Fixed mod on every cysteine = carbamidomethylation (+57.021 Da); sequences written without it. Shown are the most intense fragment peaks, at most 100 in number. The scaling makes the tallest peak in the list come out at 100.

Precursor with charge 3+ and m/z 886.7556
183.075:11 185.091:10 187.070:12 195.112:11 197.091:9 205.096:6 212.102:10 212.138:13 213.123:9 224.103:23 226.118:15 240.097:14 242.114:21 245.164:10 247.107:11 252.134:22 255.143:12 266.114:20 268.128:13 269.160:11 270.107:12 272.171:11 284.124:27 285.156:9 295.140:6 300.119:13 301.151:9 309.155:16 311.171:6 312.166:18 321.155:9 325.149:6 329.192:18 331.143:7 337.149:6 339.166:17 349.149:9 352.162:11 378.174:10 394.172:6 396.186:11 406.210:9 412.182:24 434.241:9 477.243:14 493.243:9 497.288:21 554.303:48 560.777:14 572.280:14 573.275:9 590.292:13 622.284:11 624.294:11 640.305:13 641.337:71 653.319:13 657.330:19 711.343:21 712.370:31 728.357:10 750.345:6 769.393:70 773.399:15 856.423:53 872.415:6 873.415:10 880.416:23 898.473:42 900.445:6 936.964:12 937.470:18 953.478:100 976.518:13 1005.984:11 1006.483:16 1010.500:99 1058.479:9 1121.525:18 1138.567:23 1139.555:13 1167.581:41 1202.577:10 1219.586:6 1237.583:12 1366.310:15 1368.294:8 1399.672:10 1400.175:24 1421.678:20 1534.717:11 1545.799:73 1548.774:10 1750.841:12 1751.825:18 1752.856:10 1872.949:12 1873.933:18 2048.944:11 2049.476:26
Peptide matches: unidentified
Observed mass: 2657.245 Da

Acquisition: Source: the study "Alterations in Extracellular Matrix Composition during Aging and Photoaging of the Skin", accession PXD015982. Sampled organism(s): Homo sapiens. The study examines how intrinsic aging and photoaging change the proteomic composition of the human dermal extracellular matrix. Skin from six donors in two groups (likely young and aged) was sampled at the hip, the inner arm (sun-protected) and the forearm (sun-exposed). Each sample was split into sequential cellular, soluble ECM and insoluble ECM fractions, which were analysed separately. Sample conditions: material: skin, forearm (sun-exposed); extract: insoluble ECM fraction (CNBr digest). Digestion: trypsin. Measured on LTQ Orbitrap Velos (HCD).